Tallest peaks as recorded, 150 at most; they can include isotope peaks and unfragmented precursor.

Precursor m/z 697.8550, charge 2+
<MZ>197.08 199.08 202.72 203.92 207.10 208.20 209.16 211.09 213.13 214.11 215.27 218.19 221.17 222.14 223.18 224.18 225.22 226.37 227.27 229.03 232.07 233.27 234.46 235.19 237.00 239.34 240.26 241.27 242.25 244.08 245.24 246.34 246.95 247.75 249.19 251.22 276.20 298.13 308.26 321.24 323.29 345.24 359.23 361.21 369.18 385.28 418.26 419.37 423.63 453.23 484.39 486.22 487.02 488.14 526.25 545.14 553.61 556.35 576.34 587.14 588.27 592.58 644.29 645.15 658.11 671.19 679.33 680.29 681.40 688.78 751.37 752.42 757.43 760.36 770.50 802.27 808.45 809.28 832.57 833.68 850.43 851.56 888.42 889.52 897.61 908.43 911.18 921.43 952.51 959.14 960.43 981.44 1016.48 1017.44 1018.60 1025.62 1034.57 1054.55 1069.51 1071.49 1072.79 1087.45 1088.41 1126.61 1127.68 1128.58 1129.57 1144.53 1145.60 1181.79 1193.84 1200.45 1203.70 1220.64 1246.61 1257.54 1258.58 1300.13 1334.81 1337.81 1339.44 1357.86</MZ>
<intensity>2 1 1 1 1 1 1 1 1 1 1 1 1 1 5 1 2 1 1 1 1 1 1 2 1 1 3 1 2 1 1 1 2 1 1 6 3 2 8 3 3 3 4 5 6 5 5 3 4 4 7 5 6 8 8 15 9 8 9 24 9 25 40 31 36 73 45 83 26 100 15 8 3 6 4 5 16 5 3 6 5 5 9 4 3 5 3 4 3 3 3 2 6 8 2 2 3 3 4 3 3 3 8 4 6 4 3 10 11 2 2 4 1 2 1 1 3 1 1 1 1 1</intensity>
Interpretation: HIQKEDVPSE(+57.02)R
Estimated confidence: highly likely
PTMs: carbamidomethylation on E10; Formula: C58H95N19O21; Monoisotopic mass: 1393.6950 Da; Precursor error: +0.3 ppm; Explained intensity: 26%; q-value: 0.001; From protein: Alpha-S1-casein (CSN1S1, P02662); Protein positions: 95-105; Species: Bos taurus
Assigned peaks:
223.18: a_2
251.22: b_2
545.14: y_4
644.29: y_5
688.78: p-H2O²⁺
751.37: b_6
752.42: b_6+i
850.43: b_7
888.42: y_7
889.52: y_7+i
1017.44: b_9-NH3
1018.60: b_9-NH3+i
1034.57: b_9
1126.61: y_9-H2O
1144.53: y_9
1220.64: b_10

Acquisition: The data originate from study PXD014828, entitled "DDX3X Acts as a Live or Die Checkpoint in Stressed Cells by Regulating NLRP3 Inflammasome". The sample is from Mus musculus. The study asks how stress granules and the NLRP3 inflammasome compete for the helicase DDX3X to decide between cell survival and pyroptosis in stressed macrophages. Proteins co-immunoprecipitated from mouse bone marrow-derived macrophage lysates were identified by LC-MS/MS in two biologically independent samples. Recorded for this sample: material: bone marrow-derived macrophages; extract: antibody immunoprecipitate, in-gel trypsin/LysC digest. The digestion used trypsin. The experiment used Q Exactive as its mass spectrometer. The fragment scans are low resolution (about ±0.5 m/z).